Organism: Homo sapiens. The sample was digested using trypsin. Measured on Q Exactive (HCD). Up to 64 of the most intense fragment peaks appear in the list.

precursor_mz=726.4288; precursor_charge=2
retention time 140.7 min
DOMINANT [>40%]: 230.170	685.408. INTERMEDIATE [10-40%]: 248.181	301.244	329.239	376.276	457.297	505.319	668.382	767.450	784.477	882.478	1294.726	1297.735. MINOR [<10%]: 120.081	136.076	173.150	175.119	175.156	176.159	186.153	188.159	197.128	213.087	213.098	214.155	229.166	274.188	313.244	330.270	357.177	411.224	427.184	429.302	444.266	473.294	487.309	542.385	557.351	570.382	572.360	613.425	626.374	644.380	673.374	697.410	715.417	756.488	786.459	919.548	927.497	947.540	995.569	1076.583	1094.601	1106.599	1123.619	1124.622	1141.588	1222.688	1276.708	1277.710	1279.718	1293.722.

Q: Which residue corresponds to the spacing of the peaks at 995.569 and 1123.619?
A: A gap of 128.050 fits glutamine (Q), residue mass 128.059.

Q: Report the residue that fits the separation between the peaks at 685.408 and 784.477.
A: Observed 99.069, residue mass 99.068, matched to valine (V).

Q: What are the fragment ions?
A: 376.276 (y1), 505.319 (y2), 668.382 (y3), 767.450 (y4), 882.478 (y5), 995.569 (y6), 1123.619 (y7), 329.239 (b1), 457.297 (b2), 570.382 (b3), 685.408 (b4), 784.477 (b5), 947.540 (b6), 1076.583 (b7), 487.309 (y2-H2O), 1106.599 (y7-NH3), 301.244 (a1), 429.302 (a2), 542.385 (a3), 919.548 (a6), 357.177 (internal QID), 136.076 (immonium Y), 230.170 (whole tag), 1124.622 (y7 13C)

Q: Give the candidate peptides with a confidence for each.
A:
  (+229.16)-VQIDVYEK(+229.16) | confident